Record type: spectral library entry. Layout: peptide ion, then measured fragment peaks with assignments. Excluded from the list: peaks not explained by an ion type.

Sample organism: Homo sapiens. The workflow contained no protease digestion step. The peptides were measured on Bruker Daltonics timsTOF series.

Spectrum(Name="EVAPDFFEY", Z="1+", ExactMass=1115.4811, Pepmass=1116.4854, mass=[360.150,424.181,431.189,458.190,494.219,507.217,512.227,587.244,605.256,631.304,636.259,641.290,659.298,778.369,788.356,799.327,806.367,817.335,870.350,888.369,935.412], int=[17,4,6,3,6,11,5,5,4,6,37,7,25,10,5,6,26,100,3,45,19], assignment=["int(PDF)","int(FFE)","int(APDF)","y3","b5-H2O","int(PDFF)","b5","y4-H2O","y4","a6","int(PDFFE)","b6-H2O","b6","a7","b7-H2O","y6-H2O","b7","y6","y7-H2O","y7","b8"])
Assignment confidence: firm

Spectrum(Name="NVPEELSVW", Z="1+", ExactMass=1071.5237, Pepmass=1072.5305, mass=[356.141,469.228,556.259,569.258,654.337,655.330,682.336,751.349,769.379,841.405,850.428,859.416,868.432], int=[27,65,18,23,9,31,19,16,34,13,86,100,34], assignment=["int(PEE)","int(PEEL)","int(PEELS)","b5","a6","int(PEELSV)","b6","b7-H2O","b7","y7-H2O","b8-H2O","y7","b8"])
Assignment confidence: firm

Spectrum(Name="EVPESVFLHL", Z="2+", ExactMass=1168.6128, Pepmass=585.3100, mass=[269.154,314.130,334.173,382.237,413.197,462.246,529.308,542.257,560.265,576.315,628.371,673.350,697.391,715.406,826.435,844.449,941.505], int=[6,3,2,3,3,4,10,2,5,2,5,12,2,32,3,26,100], assignment=["y2","int(PES)","int(SVF)","y3","int(VPES)","y8-H2O^2","y4","b5","int(PESVF)","parent-H2O^2","y5","int(PESVFL)","y6-H2O","y6","y7-H2O","y7","y8"])
Assignment confidence: firm

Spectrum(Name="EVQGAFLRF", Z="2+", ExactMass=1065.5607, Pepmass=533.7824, mass=[305.158,322.182,339.161,396.185,411.223,435.265,467.224,485.232,582.334,653.369,710.393,821.428,838.452], int=[2,5,8,6,5,16,2,2,34,14,100,26,67], assignment=["y2-NH3","y2","b3-H2O","b4-H2O","y7-NH3^2","y3","b5-H2O","b5","y4","y5","y6","y7-NH3","y7"])
Assignment confidence: firm

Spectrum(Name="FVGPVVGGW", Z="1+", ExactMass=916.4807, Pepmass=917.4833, mass=[254.146,313.185,353.214,410.230,418.202,472.286,500.281,571.353,599.351,614.323,628.371,656.370,671.345,713.392,770.418,899.461], int=[4,5,18,11,22,37,34,48,48,48,5,22,100,17,9,8], assignment=["int(VGP)","int(VVGG)","int(VGPV)","int(PVVGG)","y4","a5","b5","a6","b6","y6","a7","b7","y7","b8","y8","parent-H2O"])
Assignment confidence: firm